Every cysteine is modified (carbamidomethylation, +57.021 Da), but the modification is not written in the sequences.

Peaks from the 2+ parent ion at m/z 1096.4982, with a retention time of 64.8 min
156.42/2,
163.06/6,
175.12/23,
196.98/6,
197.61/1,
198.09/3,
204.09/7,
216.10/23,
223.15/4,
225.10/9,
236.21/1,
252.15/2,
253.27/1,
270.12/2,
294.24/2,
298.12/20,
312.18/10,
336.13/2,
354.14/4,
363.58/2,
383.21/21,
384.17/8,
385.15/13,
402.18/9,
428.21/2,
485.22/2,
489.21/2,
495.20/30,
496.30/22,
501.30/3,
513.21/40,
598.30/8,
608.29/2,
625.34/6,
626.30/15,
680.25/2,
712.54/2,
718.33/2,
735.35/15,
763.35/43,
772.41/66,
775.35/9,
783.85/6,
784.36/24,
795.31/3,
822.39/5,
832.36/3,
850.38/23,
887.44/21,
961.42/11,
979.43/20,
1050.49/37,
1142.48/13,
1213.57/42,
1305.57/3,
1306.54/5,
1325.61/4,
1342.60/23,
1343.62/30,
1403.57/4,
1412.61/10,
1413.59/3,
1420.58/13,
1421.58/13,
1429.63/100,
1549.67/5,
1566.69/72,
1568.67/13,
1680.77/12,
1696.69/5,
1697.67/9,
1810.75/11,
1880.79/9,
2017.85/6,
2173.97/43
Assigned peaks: 175.12 -> y1, 198.09 -> internal SQ-H2O, 216.10 -> internal SQ, 225.10 -> internal HS, 270.12 -> a2, 298.12 -> b2, 312.18 -> y2, 354.14 -> internal HSE, 383.21 -> y3, 384.17 -> internal WSQ-H2O, 385.15 -> b3, 402.18 -> internal WSQ, 495.20 -> b4-H2O, 496.30 -> y4, 513.21 -> b4, 598.30 -> a5, 608.29 -> b5-H2O, 625.34 -> y5, 626.30 -> b5, 735.35 -> a6, 763.35 -> b6, 772.41 -> y6, 775.35 -> y12-NH3^2, 783.85 -> y12^2, 822.39 -> a7, 850.38 -> b7, 887.44 -> y7, 961.42 -> b8-H2O, 979.43 -> b8, 1050.49 -> y8, 1142.48 -> b9, 1213.57 -> y9, 1305.57 -> b10, 1342.60 -> y10, 1403.57 -> b11-NH3, 1412.61 -> y11-NH3, 1420.58 -> b11, 1421.58 -> b11 M+1, 1429.63 -> y11, 1549.67 -> y12-NH3, 1566.69 -> y12, 1696.69 -> b13, 1880.79 -> b15, 2017.85 -> b16
Sequence: [Gln->pyro-Glu]-QWSQIHSEYYDFEIAHR - 0.99
PTMs: cyclisation to pyroglutamate on the N-terminus
Calculated monoisotopic mass: 2190.9759 Da
Explained intensity: 80%
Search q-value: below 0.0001
Protein match: Uncharacterized protein (SMACR_12071, A0A8S8ZY69)
Protein positions: 1094-1110
Protein's organism: Sordaria macrospora
Precursor neutral mass: 2190.982 Da

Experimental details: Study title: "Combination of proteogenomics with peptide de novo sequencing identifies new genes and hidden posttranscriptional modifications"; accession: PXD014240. The sample analysed here came from Sordaria macrospora. Proteogenomics study refining the genome annotation of the model fungus Sordaria macrospora by combining database searches, six-frame translation and de novo peptide sequencing. Wild-type mycelium was grown in different media (BMM, CM, SWG) and for different times (2 to 7 days) to cover developmental and physiological states, including detection of A-to-I RNA editing events. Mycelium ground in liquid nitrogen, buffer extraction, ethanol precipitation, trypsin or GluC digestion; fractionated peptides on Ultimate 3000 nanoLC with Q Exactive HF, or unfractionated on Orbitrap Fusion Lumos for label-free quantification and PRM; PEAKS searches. Sample conditions: strain: R19027 (wild type); genotype: wild type; genome: PRJNA391581; material: mycelium; time: 7 days; medium: BMM liquid medium; method: trypsin digestion, pH 8. Cleaved with trypsin.